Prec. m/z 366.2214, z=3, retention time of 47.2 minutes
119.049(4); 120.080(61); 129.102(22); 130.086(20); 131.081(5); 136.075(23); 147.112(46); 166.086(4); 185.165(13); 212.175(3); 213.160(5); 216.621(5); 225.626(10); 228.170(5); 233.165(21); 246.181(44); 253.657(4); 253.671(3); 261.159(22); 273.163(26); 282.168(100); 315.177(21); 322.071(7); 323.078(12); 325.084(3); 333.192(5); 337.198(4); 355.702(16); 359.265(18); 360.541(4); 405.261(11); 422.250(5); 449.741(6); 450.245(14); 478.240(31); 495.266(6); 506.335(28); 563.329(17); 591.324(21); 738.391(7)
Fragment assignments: 120.080 (imm. F), 129.102 (y1-H2O), 130.086 (y1-NH3), 131.081 (a2), 136.075 (imm. Y), 147.112 (y1), 185.165 (internal-IV-CO), 213.160 (internal-IV), 228.170 (y2-H2O), 233.165 (internal-IF-CO), 246.181 (y2), 253.671 (y4^2+), 261.159 (internal-IF), 315.177 (b3), 359.265 (y3), 360.541 (precursor-NH3^3+), 450.245 (a4), 478.240 (b4), 506.335 (y4), 563.329 (a5), 591.324 (b5), 738.391 (b6)
Sequence: GTRYIFIVK (99%)
Modified residues: none; Calculated mass: 1095.6441 Da; Precursor mass error: -1.5 ppm; Explained intensity: 66%; Bond coverage: 6 of 8; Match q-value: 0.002; Protein match: Probable E3 ubiquitin-protein ligase MID2 (MID2, Q9UJV3); Protein's organism: Homo sapiens

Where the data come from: The material is from Homo sapiens. The sample: strain: LP-1; material: cell line MHC class I immunopeptides; extract: 20% acetonitrile C18 elution. Undigested sample; no protease applied. MS/MS on Q Exactive, fragmentation by HCD.